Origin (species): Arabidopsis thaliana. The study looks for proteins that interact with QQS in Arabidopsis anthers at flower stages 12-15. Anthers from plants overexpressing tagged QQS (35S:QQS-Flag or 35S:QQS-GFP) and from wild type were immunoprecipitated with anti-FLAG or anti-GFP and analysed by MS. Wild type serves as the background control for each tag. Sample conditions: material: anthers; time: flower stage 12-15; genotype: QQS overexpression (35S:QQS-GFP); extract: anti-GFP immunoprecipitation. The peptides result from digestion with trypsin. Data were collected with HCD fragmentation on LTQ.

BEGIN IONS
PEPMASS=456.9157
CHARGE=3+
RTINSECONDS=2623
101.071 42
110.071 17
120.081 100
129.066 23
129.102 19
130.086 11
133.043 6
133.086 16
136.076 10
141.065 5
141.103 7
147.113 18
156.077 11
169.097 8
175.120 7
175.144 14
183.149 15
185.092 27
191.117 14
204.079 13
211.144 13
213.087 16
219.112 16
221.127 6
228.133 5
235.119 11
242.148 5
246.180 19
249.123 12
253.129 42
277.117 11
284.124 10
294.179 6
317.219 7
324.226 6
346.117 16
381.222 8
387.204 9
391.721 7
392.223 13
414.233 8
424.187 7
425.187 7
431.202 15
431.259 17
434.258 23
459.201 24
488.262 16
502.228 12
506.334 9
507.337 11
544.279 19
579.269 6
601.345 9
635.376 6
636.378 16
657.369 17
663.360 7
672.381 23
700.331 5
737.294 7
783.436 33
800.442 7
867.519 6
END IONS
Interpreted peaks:
imm. H	110.071
imm. F	120.081
imm. Y	136.076
y1	156.077
a2	185.092
y3^2	191.117
b2	213.087
y2-18	235.119
y2	253.129
b3	284.124
internal PLL	324.226
y3	381.222
internal PAFA	387.204
y7^2	434.258
b5	502.228
y4	544.279
y5	657.369
y7	867.519
Potential peptides:
1. DPAFAPLLYKPH (99%)
PTMs: none
Chemical formula: C67H97N15O16
Theoretical neutral mass: 1367.7238 Da
Precursor error: +1.1 ppm
Matched intensity: 38%
Measured neutral mass: 1367.725 Da
Order taken from the database: D1-P2, F4-A5, P6-L7